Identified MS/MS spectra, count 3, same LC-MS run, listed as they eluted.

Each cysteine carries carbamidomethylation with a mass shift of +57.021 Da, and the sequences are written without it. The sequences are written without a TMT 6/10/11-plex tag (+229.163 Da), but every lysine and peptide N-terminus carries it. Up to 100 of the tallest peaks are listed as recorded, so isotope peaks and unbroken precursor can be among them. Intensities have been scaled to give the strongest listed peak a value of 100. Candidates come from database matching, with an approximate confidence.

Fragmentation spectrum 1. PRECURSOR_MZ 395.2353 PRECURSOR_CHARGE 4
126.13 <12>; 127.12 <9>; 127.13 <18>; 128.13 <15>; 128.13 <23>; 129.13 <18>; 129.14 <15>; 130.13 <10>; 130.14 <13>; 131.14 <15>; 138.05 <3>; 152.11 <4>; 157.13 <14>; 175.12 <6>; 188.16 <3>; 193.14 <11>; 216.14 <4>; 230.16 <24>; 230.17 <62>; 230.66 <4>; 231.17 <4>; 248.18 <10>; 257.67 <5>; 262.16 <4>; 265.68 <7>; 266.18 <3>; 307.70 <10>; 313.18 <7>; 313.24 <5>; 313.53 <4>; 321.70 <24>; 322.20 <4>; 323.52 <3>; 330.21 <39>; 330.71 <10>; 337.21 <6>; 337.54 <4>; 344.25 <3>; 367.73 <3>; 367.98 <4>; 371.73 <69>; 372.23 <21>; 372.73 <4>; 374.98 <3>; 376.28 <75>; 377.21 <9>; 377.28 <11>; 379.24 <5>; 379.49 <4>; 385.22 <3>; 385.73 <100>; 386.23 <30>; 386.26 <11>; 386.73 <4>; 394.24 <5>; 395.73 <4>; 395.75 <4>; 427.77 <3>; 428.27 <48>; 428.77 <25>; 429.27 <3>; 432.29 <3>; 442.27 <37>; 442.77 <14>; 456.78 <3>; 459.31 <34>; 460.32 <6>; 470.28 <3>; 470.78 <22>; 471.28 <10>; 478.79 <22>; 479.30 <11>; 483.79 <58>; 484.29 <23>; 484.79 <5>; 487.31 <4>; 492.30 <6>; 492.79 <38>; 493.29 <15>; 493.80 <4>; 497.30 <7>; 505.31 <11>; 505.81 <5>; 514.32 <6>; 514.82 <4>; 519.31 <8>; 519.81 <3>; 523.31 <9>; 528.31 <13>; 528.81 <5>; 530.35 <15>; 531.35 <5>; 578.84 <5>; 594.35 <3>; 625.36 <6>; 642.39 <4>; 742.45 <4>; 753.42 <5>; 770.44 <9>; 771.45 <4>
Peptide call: RQQQLTAM(ox)K
Estimated confidence: firm, 99%
Assignments: y(1) at 376.28 | y(2) at 523.31 | y(2)^2+ at 262.16 | y(3) at 594.35 | b(2)^2+ at 257.67 | b(3) at 642.39 | b(3)^2+ at 321.70 | b(4) at 770.44 | b(4)^2+ at 385.73 | b(5)^2+ at 442.27 | b(6)^2+ at 492.79 | b(7)^2+ at 528.31 | y(2)-CH4SO at 459.31 | y(2)-CH4SO^2+ at 230.16 | y(3)-CH4SO at 530.35 | b(2)-NH3 at 497.30 | b(3)-NH3 at 625.36 | b(3)-NH3^2+ at 313.18 | b(4)-NH3 at 753.42 | b(4)-NH3^2+ at 377.21 | b(6)-H2O^2+ at 483.79 | b(7)-H2O^2+ at 519.31 | a(4) at 742.45 | p-CH4SO^4+ at 379.24 | tag ion at 230.17 | reporter ion at 126.13 | reporter ion at 127.12 | reporter ion at 127.13 | reporter ion at 128.13 | reporter ion at 128.13 | reporter ion at 129.13 | reporter ion at 129.14 | reporter ion at 130.13 | reporter ion at 130.14 | reporter ion at 131.14 | y(2)-CH4SO^2+ isotope at 230.66 | tag ion isotope at 231.17 | b(3)^2+ isotope at 322.20 | y(1) isotope at 377.28 | p-CH4SO^4+ isotope at 379.49 | b(4)^2+ isotope at 386.23 | b(4)^2+ 2nd isotope at 386.73 | b(5)^2+ isotope at 442.77 | y(2)-CH4SO isotope at 460.32 | b(6)-H2O^2+ isotope at 484.29 | b(6)-H2O^2+ 2nd isotope at 484.79 | b(6)^2+ isotope at 493.29 | b(6)^2+ 2nd isotope at 493.80 | b(7)-H2O^2+ isotope at 519.81 | b(7)^2+ isotope at 528.81 | y(3)-CH4SO isotope at 531.35 | b(4) isotope at 771.45

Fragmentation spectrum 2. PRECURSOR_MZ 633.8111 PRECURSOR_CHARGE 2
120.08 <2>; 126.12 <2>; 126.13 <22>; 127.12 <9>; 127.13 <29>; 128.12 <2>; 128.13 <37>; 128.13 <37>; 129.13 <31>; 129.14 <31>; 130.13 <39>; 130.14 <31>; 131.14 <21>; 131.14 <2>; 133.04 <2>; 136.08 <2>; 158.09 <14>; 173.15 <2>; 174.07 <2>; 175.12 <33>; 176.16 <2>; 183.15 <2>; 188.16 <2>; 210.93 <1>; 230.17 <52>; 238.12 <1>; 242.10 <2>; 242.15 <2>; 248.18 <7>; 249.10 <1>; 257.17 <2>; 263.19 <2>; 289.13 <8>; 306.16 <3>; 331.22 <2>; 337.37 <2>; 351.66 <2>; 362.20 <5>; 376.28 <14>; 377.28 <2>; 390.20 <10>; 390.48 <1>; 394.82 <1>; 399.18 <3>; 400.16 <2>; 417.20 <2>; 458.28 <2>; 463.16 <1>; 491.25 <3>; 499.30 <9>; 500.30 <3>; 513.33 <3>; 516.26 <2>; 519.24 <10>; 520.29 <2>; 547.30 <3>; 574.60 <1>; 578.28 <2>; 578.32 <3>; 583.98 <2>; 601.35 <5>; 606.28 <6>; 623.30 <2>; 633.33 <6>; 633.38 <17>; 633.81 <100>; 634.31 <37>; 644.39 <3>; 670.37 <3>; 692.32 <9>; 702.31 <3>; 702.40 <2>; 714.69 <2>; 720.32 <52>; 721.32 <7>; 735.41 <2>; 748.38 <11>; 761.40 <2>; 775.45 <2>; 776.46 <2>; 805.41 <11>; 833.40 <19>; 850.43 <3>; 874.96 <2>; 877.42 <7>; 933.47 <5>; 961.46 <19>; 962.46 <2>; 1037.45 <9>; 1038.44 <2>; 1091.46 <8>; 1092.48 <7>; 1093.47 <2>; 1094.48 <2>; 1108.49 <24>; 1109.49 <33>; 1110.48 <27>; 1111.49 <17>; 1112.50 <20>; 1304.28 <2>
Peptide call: CESNLQMR
Estimated confidence: firm, 99%
Assignments: y(1) at 175.12 | y(2) at 306.16 | y(4) at 547.30 | y(6) at 748.38 | y(7) at 877.42 | b(1) at 390.20 | b(2) at 519.24 | b(3) at 606.28 | b(4) at 720.32 | b(5) at 833.40 | b(6) at 961.46 | y(1)-NH3 at 158.09 | y(2)-NH3 at 289.13 | b(4)-H2O at 702.31 | a(1) at 362.20 | a(2) at 491.25 | a(3) at 578.28 | a(4) at 692.32 | a(5) at 805.41 | a(6) at 933.47 | p^2+ at 633.81 | int LQ at 242.15 | C(cam) immonium at 133.04 | tag ion at 230.17 | reporter ion at 126.12 | reporter ion at 126.13 | reporter ion at 127.12 | reporter ion at 127.13 | reporter ion at 128.12 | reporter ion at 128.13 | reporter ion at 128.13 | reporter ion at 129.13 | reporter ion at 129.14 | reporter ion at 130.13 | reporter ion at 130.14 | reporter ion at 131.14 | reporter ion at 131.14 | p^2+ isotope at 634.31 | b(4) isotope at 721.32 | b(6) isotope at 962.46

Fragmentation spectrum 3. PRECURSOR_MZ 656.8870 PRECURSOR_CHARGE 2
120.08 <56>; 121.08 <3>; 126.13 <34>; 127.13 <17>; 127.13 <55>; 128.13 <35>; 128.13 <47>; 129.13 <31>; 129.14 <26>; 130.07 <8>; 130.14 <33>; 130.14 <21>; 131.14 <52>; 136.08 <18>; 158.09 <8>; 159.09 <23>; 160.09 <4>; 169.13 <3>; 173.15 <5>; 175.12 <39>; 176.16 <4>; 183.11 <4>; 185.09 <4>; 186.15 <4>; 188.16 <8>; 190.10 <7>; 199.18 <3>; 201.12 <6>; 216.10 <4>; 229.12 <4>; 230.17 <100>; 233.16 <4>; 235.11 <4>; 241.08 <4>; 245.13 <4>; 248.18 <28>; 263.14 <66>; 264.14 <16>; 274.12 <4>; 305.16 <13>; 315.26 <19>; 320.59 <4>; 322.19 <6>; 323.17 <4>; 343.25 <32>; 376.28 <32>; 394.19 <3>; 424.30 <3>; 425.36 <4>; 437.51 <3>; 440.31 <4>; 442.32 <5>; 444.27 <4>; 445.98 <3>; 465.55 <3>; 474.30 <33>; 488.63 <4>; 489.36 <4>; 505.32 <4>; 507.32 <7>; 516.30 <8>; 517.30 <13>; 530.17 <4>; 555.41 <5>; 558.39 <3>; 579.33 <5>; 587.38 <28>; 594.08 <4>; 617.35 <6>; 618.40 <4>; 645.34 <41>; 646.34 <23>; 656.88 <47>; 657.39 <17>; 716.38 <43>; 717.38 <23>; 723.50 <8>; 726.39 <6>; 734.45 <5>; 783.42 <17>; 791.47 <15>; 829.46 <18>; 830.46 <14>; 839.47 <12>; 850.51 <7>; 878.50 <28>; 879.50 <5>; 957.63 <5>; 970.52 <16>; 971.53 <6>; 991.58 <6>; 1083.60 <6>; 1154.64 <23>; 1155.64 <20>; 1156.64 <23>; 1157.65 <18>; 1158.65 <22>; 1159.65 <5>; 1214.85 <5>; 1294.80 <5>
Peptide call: LMLFGSIFR
Estimated confidence: firm, 99%
Assignments: y(1) at 175.12 | y(2) at 322.19 | y(5) at 579.33 | y(6) at 726.39 | y(7) at 839.47 | y(8) at 970.52 | b(1) at 343.25 | b(2) at 474.30 | b(3) at 587.38 | b(4) at 734.45 | b(5) at 791.47 | b(6) at 878.50 | b(7) at 991.58 | y(1)-NH3 at 158.09 | y(2)-NH3 at 305.16 | a(1) at 315.26 | a(6) at 850.51 | p^2+ at 656.88 | F immonium at 120.08 | tag ion at 230.17 | reporter ion at 126.13 | reporter ion at 127.13 | reporter ion at 127.13 | reporter ion at 128.13 | reporter ion at 128.13 | reporter ion at 129.13 | reporter ion at 129.14 | reporter ion at 130.14 | reporter ion at 130.14 | reporter ion at 131.14 | F immonium isotope at 121.08 | p^2+ isotope at 657.39 | b(6) isotope at 879.50 | y(8) isotope at 971.53

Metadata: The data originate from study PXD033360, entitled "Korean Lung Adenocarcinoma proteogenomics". Sample from Homo sapiens. The sample: material: lung tissue; clinical group: never-smoker lung adenocarcinoma without EGFR or ALK alteration; extract: tryptic peptides, high-pH reversed-phase fraction, global proteome; fraction: 21. Digestion was done with trypsin. Fragmentation: HCD; instrument: Q Exactive.